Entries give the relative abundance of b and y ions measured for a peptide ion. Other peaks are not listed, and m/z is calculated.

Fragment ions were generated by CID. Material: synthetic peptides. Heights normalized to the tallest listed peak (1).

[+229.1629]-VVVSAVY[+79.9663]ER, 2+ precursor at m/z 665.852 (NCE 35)
* (304.162 0.02) (y2)
* (329.239 0.64) (b1)
* (428.307 0.64) (b2)
* (501.736 0.05) (y8++)
* (527.375 0.53) (b3)
* (547.191 0.15) (y3)
* (614.407 0.24) (b4)
* (646.260 0.17) (y4)
* (685.445 0.28) (b5)
* (717.297 0.26) (y5)
* (784.513 0.41) (b6)
* (804.329 0.71) (y6)
* (903.397 0.70) (y7)
* (1002.466 1.00) (y8)
* (1027.543 0.12) (b7)
* (1156.585 0.43) (b8)

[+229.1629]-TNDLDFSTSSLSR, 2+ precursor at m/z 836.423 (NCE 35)
* (331.218 0.05) (b1)
* (445.261 0.05) (b2)
* (462.267 0.03) (y4)
* (549.299 0.04) (y5)
* (560.288 0.96) (b3)
* (650.347 0.03) (y6)
* (671.318 0.08) (y12++)
* (673.372 0.09) (b4)
* (737.379 0.05) (y7)
* (788.399 1.00) (b5)
* (884.447 0.95) (y8)
* (935.467 0.09) (b6)
* (999.474 0.11) (y9)
* (1022.499 0.04) (b7)
* (1112.558 0.83) (y10)
* (1123.547 0.03) (b8)
* (1210.579 0.04) (b9)
* (1227.585 0.05) (y11)
* (1297.611 0.03) (b10)
* (1341.628 0.08) (y12)
* (1410.695 0.03) (b11)
* (1497.727 0.07) (b12)

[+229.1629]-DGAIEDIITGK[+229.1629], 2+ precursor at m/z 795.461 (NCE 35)
* (345.197 0.19) (b1)
* (376.276 0.08) (y1)
* (402.219 0.09) (b2)
* (433.297 0.22) (y2)
* (473.256 0.31) (b3)
* (534.345 0.42) (y3)
* (586.340 0.22) (b4)
* (647.429 0.32) (y4)
* (715.382 0.26) (b5)
* (760.513 0.83) (y5)
* (830.409 1.00) (b6)
* (875.540 0.29) (y6)
* (943.493 0.34) (b7)
* (1004.583 0.32) (y7)
* (1056.578 0.31) (b8)
* (1117.667 0.19) (y8)
* (1157.625 0.10) (b9)
* (1188.704 0.05) (y9)
* (1214.647 0.03) (b10)
* (1245.725 0.25) (y10)

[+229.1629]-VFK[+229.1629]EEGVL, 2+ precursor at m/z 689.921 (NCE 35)
* (231.170 0.01) (y2)
* (288.192 0.03) (y3)
* (329.239 0.10) (b1)
* (417.234 0.07) (y4)
* (476.307 0.05) (b2)
* (481.807 0.30) (b4++)
* (546.277 0.80) (y5)
* (574.839 0.75) (b6++)
* (624.374 1.00) (b7++)
* (833.565 0.02) (b3)
* (903.535 0.08) (y6)
* (962.608 0.02) (b4)
* (1050.603 0.25) (y7)
* (1091.650 0.04) (b5)
* (1148.672 0.03) (b6)

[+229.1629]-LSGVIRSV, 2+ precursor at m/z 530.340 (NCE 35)
* (205.118 0.10) (y2)
* (315.700 0.16) (y6++)
* (343.254 0.24) (b1)
* (359.216 0.01) (y7++)
* (361.219 0.04) (y3)
* (428.284 1.00) (b6++)
* (430.286 0.12) (b2)
* (471.800 0.53) (b7++)
* (474.303 0.06) (y4)
* (487.308 0.15) (b3)
* (573.372 0.03) (y5)
* (586.376 0.64) (b4)
* (630.393 0.17) (y6)
* (699.460 0.51) (b5)
* (717.425 0.69) (y7)
* (855.561 0.09) (b6)
* (942.593 0.01) (b7)

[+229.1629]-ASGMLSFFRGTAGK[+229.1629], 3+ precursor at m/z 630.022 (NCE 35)
* (301.207 0.15) (b1)
* (376.276 0.19) (y1)
* (388.239 0.11) (b2)
* (433.297 0.52) (y2)
* (445.261 0.11) (b3)
* (483.290 0.07) (y7++)
* (504.334 0.37) (y3)
* (556.824 0.11) (y8++)
* (576.301 0.33) (b4)
* (600.340 0.26) (y9++)
* (605.382 0.30) (y4)
* (613.831 0.37) (b9++)
* (642.342 0.07) (b10++)
* (656.882 0.19) (y10++)
* (662.403 1.00) (y5)
* (689.385 0.30) (b5)
* (692.866 0.07) (b11++)
* (722.403 0.07) (y11++)
* (728.384 0.04) (b12++)
* (750.913 0.15) (y12++)
* (756.895 0.19) (b13++)
* (776.417 0.37) (b6)
* (794.429 1.00) (y13++)
* (923.486 0.30) (b7)
* (1070.554 0.15) (b8)

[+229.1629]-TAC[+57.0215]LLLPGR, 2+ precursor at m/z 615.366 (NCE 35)
* (175.119 0.04) (y1)
* (232.140 0.02) (y2)
* (329.193 0.34) (y3)
* (331.218 0.16) (b1)
* (402.255 0.10) (b2)
* (442.277 0.18) (y4)
* (555.361 0.17) (y5)
* (562.286 0.23) (b3)
* (668.445 0.13) (y6)
* (675.370 0.39) (b4)
* (788.454 0.91) (b5)
* (828.476 0.23) (y7)
* (899.513 0.37) (y8)
* (901.538 1.00) (b6)
* (998.591 0.01) (b7)
* (1055.612 0.11) (b8)

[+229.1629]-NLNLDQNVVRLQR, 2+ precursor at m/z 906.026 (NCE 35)
* (344.213 0.05) (b1)
* (416.262 0.05) (y3)
* (457.297 0.04) (b2)
* (506.804 0.05) (y8++)
* (571.340 0.12) (b3)
* (572.363 0.04) (y4)
* (620.860 0.02) (y10++)
* (671.431 0.01) (y5)
* (677.881 0.02) (y11++)
* (684.424 0.09) (b4)
* (698.399 0.05) (b10++)
* (734.423 0.13) (y12++)
* (754.941 0.04) (b11++)
* (770.500 0.02) (y6)
* (799.451 1.00) (b5)
* (818.970 0.19) (b12++)
* (884.542 0.14) (y7)
* (927.510 0.04) (b6)
* (1012.601 0.59) (y8)
* (1041.553 0.05) (b7)
* (1127.628 0.03) (y9)
* (1140.621 0.04) (b8)
* (1239.689 0.04) (b9)
* (1240.712 0.03) (y10)
* (1354.755 0.01) (y11)
* (1395.791 0.04) (b10)
* (1508.875 0.02) (b11)
* (1636.933 0.18) (b12)

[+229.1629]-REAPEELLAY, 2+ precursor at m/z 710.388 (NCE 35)
* (253.118 0.02) (y2)
* (386.271 0.02) (b1)
* (406.727 0.07) (b5++)
* (471.248 0.28) (b6++)
* (515.314 0.04) (b2)
* (527.790 0.57) (b7++)
* (584.332 1.00) (b8++)
* (586.351 0.05) (b3)
* (619.851 0.75) (b9++)
* (812.446 0.03) (b5)
* (834.424 0.02) (y7)
* (905.461 0.02) (y8)
* (941.489 0.06) (b6)
* (1054.573 0.12) (b7)
* (1167.657 0.06) (b8)
* (1238.694 0.02) (b9)

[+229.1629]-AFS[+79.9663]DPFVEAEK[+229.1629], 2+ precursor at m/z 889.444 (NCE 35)
* (301.207 0.04) (b1)
* (376.276 0.12) (y1)
* (448.276 0.04) (b2)
* (505.318 0.03) (y2)
* (576.355 0.12) (y3)
* (615.274 0.01) (b3)
* (705.398 0.09) (y4)
* (730.301 0.38) (b4)
* (739.344 0.01) (y10++)
* (804.466 0.09) (y5)
* (827.354 0.05) (b5)
* (951.535 0.01) (y6)
* (974.422 0.02) (b6)
* (1048.588 1.00) (y7)
* (1073.491 0.02) (b7)
* (1163.615 0.18) (y8)
* (1202.533 0.04) (b8)
* (1273.570 0.01) (b9)
* (1330.613 0.02) (y9)
* (1402.613 0.04) (b10)

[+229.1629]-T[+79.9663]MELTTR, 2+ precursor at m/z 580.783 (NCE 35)
* (175.119 0.17) (y1)
* (245.653 0.03) (y4++)
* (276.167 0.08) (y2)
* (375.694 0.20) (y6++)
* (377.214 0.17) (y3)
* (411.184 0.26) (b1)
* (490.298 0.66) (y4)
* (542.225 1.00) (b2)
* (619.341 0.12) (y5)
* (671.267 0.37) (b3)
* (750.381 0.50) (y6)
* (784.351 0.20) (b4)
* (885.399 0.02) (b5)
* (986.447 0.07) (b6)

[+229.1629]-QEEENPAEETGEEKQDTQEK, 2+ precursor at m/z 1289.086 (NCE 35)
* (487.271 0.06) (b2)
* (616.314 0.10) (b3)
* (745.357 0.16) (b4)
* (859.399 0.35) (b5)
* (876.442 0.09) (y7)
* (916.911 0.02) (y16++)
* (956.452 0.04) (b6)
* (1005.485 0.09) (y8)
* (1027.489 0.08) (b7)
* (1134.527 0.03) (y9)
* (1151.511 1.00) (b18++)
* (1156.532 0.20) (b8)
* (1191.549 0.12) (y10)
* (1216.033 0.18) (b19++)
* (1386.622 0.05) (b10)
* (1421.639 0.11) (y12)
* (1443.644 0.06) (b11)
* (1550.682 0.06) (y13)
* (1572.686 0.08) (b12)
* (1621.719 0.03) (y14)
* (1701.729 0.08) (b13)
* (1718.771 0.25) (y15)
* (1832.814 0.07) (y16)
* (1961.857 0.03) (y17)

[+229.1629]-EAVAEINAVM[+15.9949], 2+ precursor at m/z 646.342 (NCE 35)
* (265.122 0.21) (y2)
* (336.159 0.07) (y3)
* (430.250 0.04) (b2)
* (450.202 0.25) (y4)
* (529.318 0.11) (b3)
* (563.286 0.36) (y5)
* (600.355 0.11) (b4)
* (692.328 0.04) (y6)
* (729.398 0.14) (b5)
* (763.365 0.07) (y7)
* (842.482 0.43) (b6)
* (956.525 0.21) (b7)
* (1027.562 0.50) (b8)
* (1126.631 1.00) (b9)

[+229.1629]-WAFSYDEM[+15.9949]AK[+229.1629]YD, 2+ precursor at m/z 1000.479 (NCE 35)
* (416.250 0.45) (b1)
* (487.287 0.48) (b2)
* (501.244 0.01) (y6++)
* (558.758 0.01) (y7++)
* (634.355 0.51) (b3)
* (640.289 0.04) (y8++)
* (654.366 0.25) (y3)
* (683.805 0.07) (y9++)
* (721.387 0.42) (b4)
* (725.403 0.16) (y4)
* (757.340 0.03) (y10++)
* (792.858 0.07) (y11++)
* (852.429 1.00) (b10++)
* (872.439 0.16) (y5)
* (884.450 0.39) (b5)
* (933.960 0.94) (b11++)
* (1116.508 0.19) (y7)
* (1128.520 0.30) (b7)
* (1275.555 0.09) (b8)
* (1279.571 0.15) (y8)
* (1346.592 0.07) (b9)
* (1366.603 0.31) (y9)
* (1513.672 0.19) (y10)
* (1584.709 0.28) (y11)